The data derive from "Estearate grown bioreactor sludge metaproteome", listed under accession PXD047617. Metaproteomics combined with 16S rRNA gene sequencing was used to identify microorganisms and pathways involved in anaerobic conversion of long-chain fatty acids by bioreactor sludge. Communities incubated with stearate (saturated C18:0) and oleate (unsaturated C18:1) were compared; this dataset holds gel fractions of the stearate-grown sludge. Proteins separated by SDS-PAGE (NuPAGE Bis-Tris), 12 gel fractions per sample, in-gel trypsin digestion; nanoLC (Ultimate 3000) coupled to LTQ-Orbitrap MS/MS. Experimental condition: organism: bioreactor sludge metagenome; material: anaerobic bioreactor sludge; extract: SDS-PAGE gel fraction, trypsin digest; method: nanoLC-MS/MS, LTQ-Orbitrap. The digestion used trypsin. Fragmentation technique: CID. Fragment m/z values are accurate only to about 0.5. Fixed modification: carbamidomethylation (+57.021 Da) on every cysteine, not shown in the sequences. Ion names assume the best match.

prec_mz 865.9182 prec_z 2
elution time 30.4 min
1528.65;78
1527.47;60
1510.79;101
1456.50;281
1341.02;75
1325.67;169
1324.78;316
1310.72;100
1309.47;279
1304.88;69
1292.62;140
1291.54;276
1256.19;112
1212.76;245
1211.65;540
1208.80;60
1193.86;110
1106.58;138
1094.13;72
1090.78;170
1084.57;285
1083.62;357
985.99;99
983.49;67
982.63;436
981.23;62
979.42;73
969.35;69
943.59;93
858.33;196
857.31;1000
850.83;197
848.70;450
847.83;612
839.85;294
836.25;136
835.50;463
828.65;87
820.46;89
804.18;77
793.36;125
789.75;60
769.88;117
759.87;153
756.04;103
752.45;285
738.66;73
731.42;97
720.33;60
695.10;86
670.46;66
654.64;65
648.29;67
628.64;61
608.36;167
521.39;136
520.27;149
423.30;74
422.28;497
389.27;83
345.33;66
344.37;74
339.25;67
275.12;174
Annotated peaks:
y3 +AGK: 275.12
y4 +F: 422.28
y6 +SV: 608.36
y8 +GS: 752.45
y10 +DD: 982.63
y11 +T: 1083.62
y12 +Q: 1211.65
y13 +I: 1324.78
y15 +SV: 1510.79
y15^2+: 756.04
b5: 520.27
b6 +Q: 648.29
b9 +TDD: 979.42
b13: 1309.47
b14 +F: 1456.50
y16-H2O^2+: 828.65
b4-H2O: 389.27
b7-H2O: 731.42
b11-NH3: 1106.58
b13-H2O: 1291.54
prec-H2O^2+: 857.31
y4 iso1: 423.30
y10 iso1: 983.49
y11 iso1: 1084.57
y12 iso1: 1212.76
y13 iso1: 1325.67
Candidates, best first: {"GYSVIQTDDGSSVFAGK": "near certain"}
Molecular formula: C75H115N19O28
Precursor error: +3.4 ppm
Intensity explained: 55%
Backbone bonds with an ion: 9 of 16
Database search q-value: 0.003
Measured neutral mass: 1729.822 Da
Order taken from the database: G1-Y2, S3-V4, G10-S11, S12-V13, A15-K17